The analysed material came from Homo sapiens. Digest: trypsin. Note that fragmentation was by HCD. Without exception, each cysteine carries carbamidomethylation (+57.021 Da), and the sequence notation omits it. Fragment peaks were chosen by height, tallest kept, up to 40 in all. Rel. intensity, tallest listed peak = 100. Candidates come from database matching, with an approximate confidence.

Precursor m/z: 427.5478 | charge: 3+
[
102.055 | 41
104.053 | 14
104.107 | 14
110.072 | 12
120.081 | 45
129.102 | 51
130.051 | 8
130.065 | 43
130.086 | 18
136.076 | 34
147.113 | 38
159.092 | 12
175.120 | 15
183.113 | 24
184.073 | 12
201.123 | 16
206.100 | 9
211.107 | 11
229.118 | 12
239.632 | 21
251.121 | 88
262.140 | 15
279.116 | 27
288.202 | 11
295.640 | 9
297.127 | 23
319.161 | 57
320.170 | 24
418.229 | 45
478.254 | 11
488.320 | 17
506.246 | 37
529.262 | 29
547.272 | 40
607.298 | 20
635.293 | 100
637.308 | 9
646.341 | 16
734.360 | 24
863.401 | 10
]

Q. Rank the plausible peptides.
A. RYWEVEVGDK
Est. probability: 99%

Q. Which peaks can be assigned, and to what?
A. immonium E = 102.055; y1-H2O = 129.102; y1-NH3 = 130.086; immonium Y = 136.076; y1 = 147.113; immonium W = 159.092; internal EV-CO = 201.123; internal EV-H2O = 211.107; internal EV = 229.118; y2 = 262.140; y3 = 319.161; b2 = 320.170; y4 = 418.229; a3 = 478.254; b3 = 506.246; y5-H2O = 529.262; y5 = 547.272; a4 = 607.298; b4 = 635.293; y6 = 646.341; b5 = 734.360; b6 = 863.401